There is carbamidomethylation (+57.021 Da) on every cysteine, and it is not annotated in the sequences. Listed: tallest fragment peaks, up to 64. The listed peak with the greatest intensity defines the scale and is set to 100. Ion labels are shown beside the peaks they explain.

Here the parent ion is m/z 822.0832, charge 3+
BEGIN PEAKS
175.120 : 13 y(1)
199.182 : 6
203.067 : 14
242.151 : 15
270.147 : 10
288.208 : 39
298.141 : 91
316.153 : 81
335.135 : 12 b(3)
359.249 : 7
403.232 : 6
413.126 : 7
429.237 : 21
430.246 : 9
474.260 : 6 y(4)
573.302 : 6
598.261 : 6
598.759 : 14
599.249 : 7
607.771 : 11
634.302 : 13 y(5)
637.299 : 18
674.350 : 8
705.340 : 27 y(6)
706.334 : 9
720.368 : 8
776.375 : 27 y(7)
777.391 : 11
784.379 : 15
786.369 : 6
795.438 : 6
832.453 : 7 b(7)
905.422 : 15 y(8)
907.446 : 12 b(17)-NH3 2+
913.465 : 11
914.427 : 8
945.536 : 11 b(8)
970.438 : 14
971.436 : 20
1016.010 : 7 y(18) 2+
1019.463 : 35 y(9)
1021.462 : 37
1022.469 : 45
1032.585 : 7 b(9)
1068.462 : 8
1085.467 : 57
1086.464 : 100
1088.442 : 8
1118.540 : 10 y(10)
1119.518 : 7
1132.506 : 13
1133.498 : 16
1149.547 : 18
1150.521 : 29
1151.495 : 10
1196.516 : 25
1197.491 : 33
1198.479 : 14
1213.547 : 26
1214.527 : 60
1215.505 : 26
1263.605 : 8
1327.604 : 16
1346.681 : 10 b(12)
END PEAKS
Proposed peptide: GNYVLEK(me2)ISGQEVNEAACDIAR
Confidence: strong, 85%
Calculated monoisotopic mass: 2463.2064 Da; Error: +8.7 ppm; Explained intensity: 17%; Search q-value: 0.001; Neutral mass: 2463.228 Da; Order not shown by the fragments: G1-Y3, L5-K7, G10-E12, D19-A21

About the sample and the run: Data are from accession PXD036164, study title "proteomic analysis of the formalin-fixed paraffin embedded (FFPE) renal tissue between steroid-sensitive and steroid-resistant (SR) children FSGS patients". The origin of the sample is Homo sapiens. Experimental condition: material: kidney biopsy, formalin-fixed paraffin-embedded; clinical group: focal segmental glomerulosclerosis (children). Protease used: trypsin. Fragmentation: HCD; instrument: Q Exactive HF.